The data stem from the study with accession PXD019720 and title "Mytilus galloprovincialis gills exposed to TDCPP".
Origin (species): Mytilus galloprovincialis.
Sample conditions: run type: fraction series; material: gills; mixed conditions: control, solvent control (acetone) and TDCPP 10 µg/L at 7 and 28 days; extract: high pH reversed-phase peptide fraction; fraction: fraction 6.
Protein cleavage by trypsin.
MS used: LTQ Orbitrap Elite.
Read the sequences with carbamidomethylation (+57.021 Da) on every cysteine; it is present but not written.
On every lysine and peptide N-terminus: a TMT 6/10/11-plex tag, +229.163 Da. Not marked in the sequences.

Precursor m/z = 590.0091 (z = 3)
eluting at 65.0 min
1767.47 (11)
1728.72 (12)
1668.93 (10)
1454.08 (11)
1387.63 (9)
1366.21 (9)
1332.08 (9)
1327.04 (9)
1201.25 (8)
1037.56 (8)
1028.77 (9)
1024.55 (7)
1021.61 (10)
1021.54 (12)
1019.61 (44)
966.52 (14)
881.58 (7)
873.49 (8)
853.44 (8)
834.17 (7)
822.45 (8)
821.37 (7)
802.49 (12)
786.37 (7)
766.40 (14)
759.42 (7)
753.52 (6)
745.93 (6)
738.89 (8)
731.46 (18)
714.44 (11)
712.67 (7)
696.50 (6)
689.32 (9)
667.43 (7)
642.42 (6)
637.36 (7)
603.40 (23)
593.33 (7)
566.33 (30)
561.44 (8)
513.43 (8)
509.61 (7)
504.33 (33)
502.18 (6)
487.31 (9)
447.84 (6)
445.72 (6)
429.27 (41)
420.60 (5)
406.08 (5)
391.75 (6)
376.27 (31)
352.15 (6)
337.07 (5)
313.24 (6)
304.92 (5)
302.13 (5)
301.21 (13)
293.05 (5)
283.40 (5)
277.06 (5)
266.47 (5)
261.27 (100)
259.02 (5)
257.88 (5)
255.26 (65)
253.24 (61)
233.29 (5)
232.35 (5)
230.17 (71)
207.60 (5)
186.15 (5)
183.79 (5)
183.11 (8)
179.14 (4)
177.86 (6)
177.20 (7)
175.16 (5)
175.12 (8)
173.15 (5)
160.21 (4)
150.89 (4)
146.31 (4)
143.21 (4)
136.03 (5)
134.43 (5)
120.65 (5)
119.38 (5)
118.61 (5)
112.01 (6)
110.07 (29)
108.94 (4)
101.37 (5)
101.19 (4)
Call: AQHAESLAQVQK
Estimated confidence: confident, 99%
PTMs: only the fixed ones; Formula: C71[13C]8H132N20[15N]2O23; Monoisotopic mass: 1767.0045 Da; Backbone bonds with an ion: 11 of 11; Precursor neutral mass: 1767.005 Da; Residues the ladder does not order: none
Annotation: 376.27 y1, 504.33 y2, 603.40 y3, 731.46 y4, 802.49 y5, 301.21 b1, 429.27 b2, 566.33 b3, 637.36 b4, 766.40 b5, 853.44 b6, 966.52 b7, 1037.56 b8, 487.31 y2-NH3, 714.44 y4-NH3, 593.33 y9-NH3²⁺, 110.07 imm H, 230.17 whole tag